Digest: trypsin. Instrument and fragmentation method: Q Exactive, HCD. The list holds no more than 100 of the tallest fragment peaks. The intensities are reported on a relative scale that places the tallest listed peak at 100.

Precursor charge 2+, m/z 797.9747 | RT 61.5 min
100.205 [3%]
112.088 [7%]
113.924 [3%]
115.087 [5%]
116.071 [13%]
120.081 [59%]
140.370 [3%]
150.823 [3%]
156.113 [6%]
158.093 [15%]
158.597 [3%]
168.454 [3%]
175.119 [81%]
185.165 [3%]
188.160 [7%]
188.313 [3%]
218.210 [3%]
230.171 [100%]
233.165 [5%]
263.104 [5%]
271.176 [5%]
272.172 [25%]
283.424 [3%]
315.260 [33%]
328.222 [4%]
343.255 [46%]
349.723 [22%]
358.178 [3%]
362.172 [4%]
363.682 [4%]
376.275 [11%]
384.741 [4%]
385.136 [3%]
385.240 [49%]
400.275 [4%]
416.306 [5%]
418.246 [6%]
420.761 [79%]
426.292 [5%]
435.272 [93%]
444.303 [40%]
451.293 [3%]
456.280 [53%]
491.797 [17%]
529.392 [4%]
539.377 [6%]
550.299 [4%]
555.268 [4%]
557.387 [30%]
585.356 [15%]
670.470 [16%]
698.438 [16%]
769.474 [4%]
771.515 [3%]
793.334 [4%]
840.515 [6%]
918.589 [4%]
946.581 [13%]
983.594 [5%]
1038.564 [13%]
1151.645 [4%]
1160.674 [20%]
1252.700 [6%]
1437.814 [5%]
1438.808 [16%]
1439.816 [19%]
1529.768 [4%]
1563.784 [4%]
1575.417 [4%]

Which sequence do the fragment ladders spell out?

The precursor ion (m/z 797.9747, charge 2+) has a neutral mass of 1593.935 Da.

Series: y; read from: C-terminus; start: water plus a proton (19.018):
y1 175.119: +156.101 = R
y3 435.272: +260.153 = a gap that could be F + L/I
y4 550.299: +115.027 = D
y? 1038.564: +488.265 = a stretch that the mass alone does not identify
y? 1151.645: +113.081 = L/I
y? 1252.700: +101.055 = T
Last y ion to MH+: 342.24 = L/I with the terminal +229.16

Reading from the N-terminal end, the b series starts at a proton (1.007):
b1 343.255: +342.248 = L/I with the terminal +229.16
b2 444.303: +101.048 = T
b3 557.387: +113.084 = L/I
b4 670.470: +113.083 = L/I
b6 946.581: +276.111 = a gap that could be E + F
b8 1160.674: +214.093 = a gap that could be D + V
Whole peptide (MH+, less water) minus the last b ion: 416.26 = a stretch that the mass alone does not identify

From b 946.581, y 550.299 and the neutral mass: 99.07 = V

From these steps alone: (+229.16)-LTLL[276.111]VD[260.153]R. Each L may be isoleucine.

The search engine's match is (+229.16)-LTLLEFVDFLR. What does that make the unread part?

276.111 Da is EF, whose residues add up to 276.111.
260.153 Da is FL, whose residues add up to 260.152.
The peptide's calculated mass is 1593.933 Da.

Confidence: 0.99
Ions assigned: {"112.09": "imm(R-NH3)", "120.08": "imm(F)", "158.09": "y1-NH3", "175.12": "y1", "230.17": "cleaved tag", "263.10": "DF internal", "271.18": "y2-NH3", "315.26": "a1", "328.22": "TLL internal", "343.26": "b1", "362.17": "FVD internal", "416.31": "a2", "418.25": "y3-NH3", "426.29": "b2-H2O", "435.27": "y3", "444.30": "b2", "529.39": "a3", "539.38": "b3-H2O", "550.30": "y4", "557.39": "b3", "670.47": "b4", "918.59": "a6", "946.58": "b6", "1038.56": "y8", "1151.65": "y9", "1160.67": "b8", "1252.70": "y10"}